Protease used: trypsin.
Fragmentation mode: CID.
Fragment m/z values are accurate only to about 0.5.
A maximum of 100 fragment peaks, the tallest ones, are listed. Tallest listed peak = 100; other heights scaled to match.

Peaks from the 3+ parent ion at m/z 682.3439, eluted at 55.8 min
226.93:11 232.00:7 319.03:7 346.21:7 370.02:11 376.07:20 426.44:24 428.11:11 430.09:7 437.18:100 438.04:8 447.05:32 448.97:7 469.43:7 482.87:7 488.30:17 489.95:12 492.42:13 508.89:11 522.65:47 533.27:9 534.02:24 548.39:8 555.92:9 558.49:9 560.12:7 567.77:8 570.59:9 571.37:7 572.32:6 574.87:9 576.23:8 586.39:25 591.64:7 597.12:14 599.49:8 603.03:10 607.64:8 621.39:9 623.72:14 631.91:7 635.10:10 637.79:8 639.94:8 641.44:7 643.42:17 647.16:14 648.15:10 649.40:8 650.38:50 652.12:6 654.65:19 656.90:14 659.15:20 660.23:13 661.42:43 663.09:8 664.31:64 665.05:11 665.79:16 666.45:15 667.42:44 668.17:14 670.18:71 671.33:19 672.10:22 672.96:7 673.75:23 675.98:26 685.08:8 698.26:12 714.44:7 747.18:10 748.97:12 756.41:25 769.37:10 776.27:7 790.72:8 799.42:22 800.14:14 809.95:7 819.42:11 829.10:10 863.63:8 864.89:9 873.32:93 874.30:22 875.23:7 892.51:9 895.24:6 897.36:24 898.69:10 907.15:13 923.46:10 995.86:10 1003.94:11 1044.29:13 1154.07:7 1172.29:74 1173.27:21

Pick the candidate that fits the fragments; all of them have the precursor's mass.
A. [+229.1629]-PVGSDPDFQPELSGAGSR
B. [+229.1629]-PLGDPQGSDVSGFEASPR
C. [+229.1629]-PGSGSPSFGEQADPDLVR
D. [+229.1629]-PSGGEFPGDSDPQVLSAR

The peptide is [+229.1629]-PVGSDPDFQPELSGAGSR (A).

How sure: confident
Explained peaks:
| m/z | ion |
|---|---|
| 319.03 | y(3) |
| 447.05 | y(5) |
| 534.02 | y(6) |
| 647.16 | y(7) |
| 776.27 | y(8) |
| 873.32 | y(9) |
| 437.18 | y(9)++ |
| 574.87 | y(11)++ |
| 685.08 | b(5) |
| 897.36 | b(7) |
| 1044.29 | b(8) |
| 522.65 | b(8)++ |
| 1172.29 | b(9) |
| 635.10 | b(10)++ |
| 756.41 | b(12)++ |
| 892.51 | b(16)++ |
| 430.09 | y(5)-NH3 |
| 790.72 | b(13)-H2O++ |
| 874.30 | y(9) 13C |
| 1173.27 | b(9) 13C |